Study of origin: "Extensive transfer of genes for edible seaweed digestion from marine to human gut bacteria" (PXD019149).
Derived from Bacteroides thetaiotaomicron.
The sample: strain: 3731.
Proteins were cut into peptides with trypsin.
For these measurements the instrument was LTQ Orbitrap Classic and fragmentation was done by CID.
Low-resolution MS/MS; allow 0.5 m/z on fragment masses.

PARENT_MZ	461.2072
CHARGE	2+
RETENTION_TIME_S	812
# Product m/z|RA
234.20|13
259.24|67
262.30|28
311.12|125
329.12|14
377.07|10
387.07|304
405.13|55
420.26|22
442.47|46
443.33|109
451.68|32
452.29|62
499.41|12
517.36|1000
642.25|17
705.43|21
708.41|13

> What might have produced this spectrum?
ESGMPGTSR
Confidence: firm, 99%

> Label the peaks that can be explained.
y5^2 = 259.24, y2 = 262.30, b4 = 405.13, y4 = 420.26, prec-H2O^2 = 452.29, y5 = 517.36, y7 = 705.43

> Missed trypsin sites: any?
Zero missed sites.